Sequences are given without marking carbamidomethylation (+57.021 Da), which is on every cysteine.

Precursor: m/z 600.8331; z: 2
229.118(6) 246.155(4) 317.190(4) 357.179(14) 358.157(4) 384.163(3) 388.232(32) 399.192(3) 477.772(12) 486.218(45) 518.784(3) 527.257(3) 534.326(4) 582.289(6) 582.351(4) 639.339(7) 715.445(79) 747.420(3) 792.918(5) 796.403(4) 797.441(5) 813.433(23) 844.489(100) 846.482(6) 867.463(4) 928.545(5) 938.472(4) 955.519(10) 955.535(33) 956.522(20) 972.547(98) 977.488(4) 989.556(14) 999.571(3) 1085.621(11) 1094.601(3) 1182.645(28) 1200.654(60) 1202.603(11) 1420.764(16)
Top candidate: DLQEIK[hydroxyisobutyryl]AAAR
Match confidence: 90%
Modified residues: hydroxyisobutyrylation on K6
Molecular formula: C51H89N15O18
Calculated mass: 1199.6510 Da
Mass error: +0.5 ppm
Bonds covered: 7 of 9
Precursor neutral mass: 1199.652 Da
Stretches of unproven order: I5-K6, A9-R10
Interpreted peaks:
ion	m/z
y7	844.489
y8	972.547
y6	715.445
precursor	1200.654
b4	486.218
y4	388.232
b6	813.433
b3	357.179
y8-H2O++	477.772
y9	1085.621
b8	955.519
b2	229.118
y3	317.190
b6-NH3	796.403
y2	246.155
b8-NH3	938.472

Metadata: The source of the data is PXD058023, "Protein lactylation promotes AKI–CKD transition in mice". Sample origin: Mus musculus. Recorded for this sample: material: kidney. Digested with trypsin. Recorded on timsTOF Pro. Note that fragments of known charge are reported as if singly charged.